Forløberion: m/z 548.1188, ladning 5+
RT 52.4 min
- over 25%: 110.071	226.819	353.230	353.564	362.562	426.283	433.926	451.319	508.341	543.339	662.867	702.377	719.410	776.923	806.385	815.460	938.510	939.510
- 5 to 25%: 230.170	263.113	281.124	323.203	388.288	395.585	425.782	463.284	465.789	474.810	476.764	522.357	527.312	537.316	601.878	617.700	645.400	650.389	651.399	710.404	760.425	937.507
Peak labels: 451.319 [y1 +K(tmtpro)]; 508.341 [y2 +G]; 645.400 [y3 +H]; 323.203 [y3++]; 760.425 [y4 +D]; 662.867 [y10++]; 719.410 [y11++ +I]; 776.923 [y12++ +N(deam)]; 426.283 [b2++ +(tmtpro)-NK(tmtpro)]; 474.810 [b3++ +P]; 543.339 [b4++ +H]; 362.562 [b4+++]; 395.585 [b5+++ +V]; 650.389 [b6++ +N(deam)]; 433.926 [b6+++]; 710.404 [y11-H2O++]; 110.071 [imm H]
Rank 1: (tmtpro)-NK(tmtpro)PHVN(deam)IGTIGHVDHGK(tmtpro) (prob. 0.98)
Error: -2.8 ppm
Share of listed intensity explained: 50%
Cleavages seen: 10 of 16
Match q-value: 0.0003
Protein match: Elongation factor Tu (tuf, Q6MJ00)
Species: Bdellovibrio bacteriovorus
Precursor neutral mass: 2735.558 Da
Stretches of unproven order: N1-K2, G8-V13

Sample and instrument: The proteins were cleaved with trypsin. The spectra were recorded on Orbitrap Fusion Lumos.